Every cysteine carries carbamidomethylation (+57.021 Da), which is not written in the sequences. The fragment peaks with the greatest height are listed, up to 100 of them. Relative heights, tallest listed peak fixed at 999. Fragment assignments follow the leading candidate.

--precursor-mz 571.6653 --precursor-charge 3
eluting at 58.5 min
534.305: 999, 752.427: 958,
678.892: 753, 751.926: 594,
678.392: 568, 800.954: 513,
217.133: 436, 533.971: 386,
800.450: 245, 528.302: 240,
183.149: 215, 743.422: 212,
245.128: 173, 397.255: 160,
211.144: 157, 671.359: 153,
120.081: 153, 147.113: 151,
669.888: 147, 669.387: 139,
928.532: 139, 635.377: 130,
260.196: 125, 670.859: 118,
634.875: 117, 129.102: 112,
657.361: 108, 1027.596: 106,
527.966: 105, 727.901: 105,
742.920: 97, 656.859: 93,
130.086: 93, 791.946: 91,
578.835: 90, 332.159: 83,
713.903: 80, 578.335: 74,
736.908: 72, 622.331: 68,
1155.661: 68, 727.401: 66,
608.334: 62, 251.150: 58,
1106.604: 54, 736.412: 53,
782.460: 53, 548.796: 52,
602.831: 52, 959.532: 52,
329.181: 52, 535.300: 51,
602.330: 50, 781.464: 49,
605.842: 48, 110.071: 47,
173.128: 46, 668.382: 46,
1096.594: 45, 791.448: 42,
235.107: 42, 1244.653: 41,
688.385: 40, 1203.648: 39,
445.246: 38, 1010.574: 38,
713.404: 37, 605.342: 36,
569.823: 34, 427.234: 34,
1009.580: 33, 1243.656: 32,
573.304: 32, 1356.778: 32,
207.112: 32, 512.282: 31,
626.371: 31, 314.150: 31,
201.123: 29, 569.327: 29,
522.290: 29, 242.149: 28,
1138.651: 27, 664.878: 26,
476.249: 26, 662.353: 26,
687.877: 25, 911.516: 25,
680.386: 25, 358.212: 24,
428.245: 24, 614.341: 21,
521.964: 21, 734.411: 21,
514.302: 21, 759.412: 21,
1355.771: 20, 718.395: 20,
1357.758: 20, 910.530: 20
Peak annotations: 110.071 = imm. H; 120.081 = imm. F; 129.102 = y1-H2O+; 130.086 = y1-NH3+; 147.113 = y1+; 183.149 = a2+; 211.144 = b2+; 260.196 = y2+; 314.150 = PFS-H2O internal; 329.181 = SLQ internal; 332.159 = PFS internal; 358.212 = b3+; 397.255 = y3+; 427.234 = b4-H2O+; 445.246 = b4+; 476.249 = FSLQ internal; 512.282 = y4+; 514.302 = y8++; 533.971 = y13+++; 569.327 = y9-H2O++; 569.823 = y9-NH3++; 573.304 = PFSLQ internal; 578.335 = y9++; 578.835 = y9++ iso1; 634.875 = y10++; 635.377 = y10++ iso1; 668.382 = y5+; 669.387 = y11-H2O++; 669.888 = y11-H2O++ iso1; 678.392 = y11++; 678.892 = y11++ iso1; 718.395 = b12-H2O++; 727.401 = b12++; 727.901 = b12++ iso1; 742.920 = y12-H2O++; 751.926 = y12++; 752.427 = y12++ iso1; 781.464 = y6+; 791.448 = y13-H2O++; 791.946 = y13-NH3++; 800.450 = y13++; 910.530 = y7-H2O+; 911.516 = y7-NH3+; 928.532 = y7+; 1009.580 = y8-H2O+; 1010.574 = y8-NH3+; 1027.596 = y8+; 1155.661 = y9+; 1355.771 = y11+; 1356.778 = y11+ iso1
Peptide: LPFSLQVFLRDHLK - 0.99
Bonds covered: 13 of 13
Source protein: Volume-regulated anion channel subunit LRRC8E (LRRC8E, Q6NSJ5)
Protein positions: 474-487
Taxon: Homo sapiens
Neutral mass: 1711.974 Da
Order not fixed by the main ion series: none

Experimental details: Organism(s): Homo sapiens. Proteins were subjected to digestion with trypsin. Fragmentation mode: HCD.